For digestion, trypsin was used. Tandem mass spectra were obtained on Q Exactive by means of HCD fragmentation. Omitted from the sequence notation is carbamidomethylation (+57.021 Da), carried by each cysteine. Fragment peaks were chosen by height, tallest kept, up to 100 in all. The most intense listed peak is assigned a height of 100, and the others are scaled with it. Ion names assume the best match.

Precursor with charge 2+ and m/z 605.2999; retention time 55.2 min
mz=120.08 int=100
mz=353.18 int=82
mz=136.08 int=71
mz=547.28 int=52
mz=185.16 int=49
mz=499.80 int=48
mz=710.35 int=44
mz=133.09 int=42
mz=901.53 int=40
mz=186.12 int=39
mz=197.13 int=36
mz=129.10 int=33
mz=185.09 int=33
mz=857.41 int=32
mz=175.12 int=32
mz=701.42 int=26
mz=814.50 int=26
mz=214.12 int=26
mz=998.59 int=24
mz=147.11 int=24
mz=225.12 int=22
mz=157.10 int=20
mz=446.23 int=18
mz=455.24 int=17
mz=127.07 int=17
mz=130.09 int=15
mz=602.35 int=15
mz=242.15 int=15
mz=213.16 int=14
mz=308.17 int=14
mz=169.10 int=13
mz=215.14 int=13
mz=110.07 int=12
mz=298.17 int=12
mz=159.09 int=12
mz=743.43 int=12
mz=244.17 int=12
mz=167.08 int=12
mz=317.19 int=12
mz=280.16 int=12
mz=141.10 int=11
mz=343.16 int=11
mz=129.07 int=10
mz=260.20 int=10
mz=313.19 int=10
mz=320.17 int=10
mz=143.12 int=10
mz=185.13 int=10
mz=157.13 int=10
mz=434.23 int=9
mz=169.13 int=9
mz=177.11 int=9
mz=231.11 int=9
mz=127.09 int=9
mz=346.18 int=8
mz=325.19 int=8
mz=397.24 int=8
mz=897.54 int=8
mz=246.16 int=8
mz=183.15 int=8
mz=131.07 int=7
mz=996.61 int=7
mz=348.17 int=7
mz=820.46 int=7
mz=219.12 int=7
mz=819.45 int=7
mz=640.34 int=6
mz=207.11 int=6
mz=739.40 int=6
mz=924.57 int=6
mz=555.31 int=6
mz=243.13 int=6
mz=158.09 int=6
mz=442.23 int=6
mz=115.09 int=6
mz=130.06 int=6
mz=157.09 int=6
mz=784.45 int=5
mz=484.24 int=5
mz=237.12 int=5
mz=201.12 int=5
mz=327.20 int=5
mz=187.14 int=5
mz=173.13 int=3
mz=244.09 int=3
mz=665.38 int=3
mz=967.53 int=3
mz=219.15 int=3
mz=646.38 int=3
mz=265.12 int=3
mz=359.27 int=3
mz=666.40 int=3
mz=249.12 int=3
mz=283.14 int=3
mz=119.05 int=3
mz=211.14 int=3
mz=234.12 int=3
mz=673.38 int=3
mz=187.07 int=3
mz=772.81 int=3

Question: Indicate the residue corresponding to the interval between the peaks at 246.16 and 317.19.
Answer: With a residue mass of 71.04, alanine (A) matches the gap of 71.03.

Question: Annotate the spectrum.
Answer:
120.08: immonium F
353.18: b3
136.08: immonium Y
547.28: y5
710.35: y6
197.13: a2
857.41: y7
175.12: y1
225.12: b2
446.23: y4
317.19: y3
325.19: a3
246.16: y2
207.11: b2-H2O
158.09: y1-NH3
484.24: y8-H2O^2

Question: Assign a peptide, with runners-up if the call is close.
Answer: (pyro)-QLQFYTEAAR
Estimated probability: 99%
Runners-up: none close
Probably mixed in: NVVLDALQLPK, charge 2, m/z 605.36; its peaks: y1 147.11, b2 214.12, y2 244.17, b3 313.19, y7 784.45, y8 897.54, y9 996.61